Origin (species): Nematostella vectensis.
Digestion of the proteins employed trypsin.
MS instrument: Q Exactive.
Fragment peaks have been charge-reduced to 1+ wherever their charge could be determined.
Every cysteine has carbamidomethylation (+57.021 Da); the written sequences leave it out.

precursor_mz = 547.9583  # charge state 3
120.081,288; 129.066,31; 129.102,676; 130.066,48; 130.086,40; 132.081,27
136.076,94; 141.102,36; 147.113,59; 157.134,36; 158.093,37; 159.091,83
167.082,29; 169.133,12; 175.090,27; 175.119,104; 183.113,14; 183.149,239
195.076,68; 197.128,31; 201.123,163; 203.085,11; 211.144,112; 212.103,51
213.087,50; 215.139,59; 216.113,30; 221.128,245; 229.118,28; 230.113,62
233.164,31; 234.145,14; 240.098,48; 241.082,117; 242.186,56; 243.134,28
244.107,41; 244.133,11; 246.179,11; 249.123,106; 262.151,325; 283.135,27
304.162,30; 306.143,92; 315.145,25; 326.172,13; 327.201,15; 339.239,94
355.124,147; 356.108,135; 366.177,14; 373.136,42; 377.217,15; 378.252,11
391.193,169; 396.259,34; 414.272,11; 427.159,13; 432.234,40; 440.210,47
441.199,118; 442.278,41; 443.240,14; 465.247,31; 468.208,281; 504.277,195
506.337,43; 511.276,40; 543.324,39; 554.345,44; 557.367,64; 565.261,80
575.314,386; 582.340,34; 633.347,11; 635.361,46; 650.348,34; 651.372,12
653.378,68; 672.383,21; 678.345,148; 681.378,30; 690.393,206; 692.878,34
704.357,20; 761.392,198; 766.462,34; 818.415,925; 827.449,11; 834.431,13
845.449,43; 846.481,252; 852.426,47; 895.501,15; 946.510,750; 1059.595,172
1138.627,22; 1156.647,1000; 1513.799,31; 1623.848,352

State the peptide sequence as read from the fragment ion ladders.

The uncharged mass of the precursor at m/z 547.9583 (3+) is 1640.853 Da.

y ions read from the C-terminal end; the starting point is water plus a proton (19.018):
y1 175.119: +156.101 = R
y2 262.151: +87.032 = S
y3 391.193: +129.042 = E
y4 504.277: +113.084 = L/I
y5 575.314: +71.037 = A
y6 761.392: +186.078 = W
y7 818.415: +57.023 = G
y8 946.510: +128.095 = K
y9 1059.595: +113.085 = L/I
y10 1156.647: +97.052 = P
y? 1513.799: +357.152 = an unread stretch
From the last y ion up to MH+: 128.06 = Q

These steps get as far as Q(357.152 Da)PLKGWALESR, leaving the gaps open. Any L could be I.

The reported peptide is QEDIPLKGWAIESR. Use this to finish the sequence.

EDI weighs 357.154, for the gap of 357.152.
Calculated mass 1640.852 Da; observed 1640.853 Da.

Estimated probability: 0.99
Assignments:
y1-NH3: 158.093
imm. W: 159.091
y1: 175.119
int(IP-CO): 183.149
int(DI-CO): 201.123
int(IP): 211.144
int(IE-CO): 215.139
int(GW-CO): 216.113
int(DI): 229.118
a2: 230.113
b2-H2O: 240.098
b2-NH3: 241.082
int(LK): 242.186
int(IE): 243.134
int(GW): 244.107
y2: 262.151
int(GWA): 315.145
int(DIP): 326.172
int(PLK): 339.239
b3-H2O: 355.124
b3-NH3: 356.108
b3: 373.136
y3: 391.193
int(PLKG): 396.259
b8-H2O++: 432.234
int(KGWA): 443.240
y8-NH3++: 465.247
b4-H2O: 468.208
y4: 504.277
b5-H2O: 565.261
y5: 575.314
int(PLKGW): 582.340
int(PLKGWA): 653.378
b6-H2O: 678.345
y12++: 692.878
y6: 761.392
y7: 818.415
y8: 946.510
y9: 1059.595
y10-H2O: 1138.627
y10: 1156.647
y13: 1513.799